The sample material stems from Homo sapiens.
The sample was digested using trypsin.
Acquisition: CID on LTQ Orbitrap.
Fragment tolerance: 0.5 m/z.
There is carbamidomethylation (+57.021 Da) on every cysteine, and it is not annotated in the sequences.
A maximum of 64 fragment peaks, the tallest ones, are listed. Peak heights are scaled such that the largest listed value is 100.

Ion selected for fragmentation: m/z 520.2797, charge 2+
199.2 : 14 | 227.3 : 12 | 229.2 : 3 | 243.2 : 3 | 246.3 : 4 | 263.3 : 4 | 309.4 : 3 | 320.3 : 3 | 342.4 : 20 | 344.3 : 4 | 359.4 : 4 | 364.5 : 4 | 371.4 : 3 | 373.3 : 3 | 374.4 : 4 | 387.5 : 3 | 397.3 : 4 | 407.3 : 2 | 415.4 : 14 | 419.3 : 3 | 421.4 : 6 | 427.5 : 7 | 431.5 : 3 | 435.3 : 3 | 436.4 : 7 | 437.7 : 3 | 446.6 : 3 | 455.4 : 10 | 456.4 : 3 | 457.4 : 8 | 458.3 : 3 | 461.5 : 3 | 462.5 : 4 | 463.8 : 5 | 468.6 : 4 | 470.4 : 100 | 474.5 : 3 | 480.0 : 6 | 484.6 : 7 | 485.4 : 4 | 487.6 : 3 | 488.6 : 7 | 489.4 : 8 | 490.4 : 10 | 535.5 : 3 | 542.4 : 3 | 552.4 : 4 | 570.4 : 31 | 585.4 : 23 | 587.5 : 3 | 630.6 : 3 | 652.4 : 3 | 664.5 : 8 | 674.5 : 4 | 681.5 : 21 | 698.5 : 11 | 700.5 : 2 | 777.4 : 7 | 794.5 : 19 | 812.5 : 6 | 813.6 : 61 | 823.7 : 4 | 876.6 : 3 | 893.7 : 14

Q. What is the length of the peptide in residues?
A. Residue count: 9.

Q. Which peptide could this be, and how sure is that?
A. LLDLDPRPT
Confidence: near certain, 99%

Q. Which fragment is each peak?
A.
470.4: y4
813.6: y7
570.4: b5
585.4: y5
681.5: y6-NH3
342.4: b3
199.2: a2 or y2-H2O
227.3: b2
698.5: y6
455.4: b4
552.4: b5-H2O
823.7: b7
373.3: y3
542.4: a5
456.4: b4 13C

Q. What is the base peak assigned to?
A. For m/z 470.4, the assignment is y4: the last 4 residues (PRPT), charge 1+.